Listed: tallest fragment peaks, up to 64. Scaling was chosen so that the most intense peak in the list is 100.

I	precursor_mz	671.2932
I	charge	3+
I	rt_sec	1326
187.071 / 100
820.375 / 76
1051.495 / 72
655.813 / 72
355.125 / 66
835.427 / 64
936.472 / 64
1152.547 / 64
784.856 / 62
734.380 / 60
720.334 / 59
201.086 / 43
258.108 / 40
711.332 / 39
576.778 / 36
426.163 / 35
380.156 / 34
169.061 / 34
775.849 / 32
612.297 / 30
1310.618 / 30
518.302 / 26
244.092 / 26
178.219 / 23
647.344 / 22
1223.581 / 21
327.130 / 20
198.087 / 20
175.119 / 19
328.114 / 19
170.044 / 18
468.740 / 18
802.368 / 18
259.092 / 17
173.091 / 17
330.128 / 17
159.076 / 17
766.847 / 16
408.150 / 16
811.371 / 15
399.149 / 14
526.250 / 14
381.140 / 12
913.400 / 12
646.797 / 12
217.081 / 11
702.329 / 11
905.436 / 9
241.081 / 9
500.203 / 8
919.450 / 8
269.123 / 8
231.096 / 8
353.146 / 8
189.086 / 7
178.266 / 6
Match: EGGEAEESATDTTSETNKR 99%
Modifications: none
Mass error: -1.8 ppm
Matched intensity: 83%
Bond coverage: 15 of 18
Source protein: Phosphoprotein associated with glycosphingolipid-enriched microdomains 1 (PAG1, Q9NWQ8)
Residues: 275-293
Residues the ladder does not order: E1-G2, T16-K18
Labelled peaks:
159.076 a2
169.061 b2-H2O
173.091 internal-AT
175.119 y1
187.071 b2
189.086 internal-TS
201.086 internal-EA
217.081 internal-ES
231.096 internal-ET
241.081 internal-EE-H2O
244.092 b3
258.108 internal-GEA
259.092 internal-EE
330.128 internal-EAE
355.125 b4-H2O
426.163 b5-H2O
468.740 y8^2+
518.302 y4
526.250 y9^2+
576.778 y10^2+
612.297 y11^2+
647.344 y5
655.813 y12^2+
711.332 y13-H2O^2+
720.334 y13^2+
734.380 y6
775.849 y14-H2O^2+
784.856 y14^2+
811.371 y15-H2O^2+
820.375 y15^2+
835.427 y7
913.400 y17^2+
919.450 y8-NH3
936.472 y8
1051.495 y9
1152.547 y10
1223.581 y11
1310.618 y12

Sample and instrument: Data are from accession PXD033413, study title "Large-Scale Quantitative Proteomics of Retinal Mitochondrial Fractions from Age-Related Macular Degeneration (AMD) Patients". Derived from Homo sapiens. Sample conditions: material: retinal pigment epithelium, organelle-enriched fraction; clinical group: early AMD (Minnesota Grading System stage 2). Digestion protease: trypsin. The data come from Orbitrap Fusion Lumos.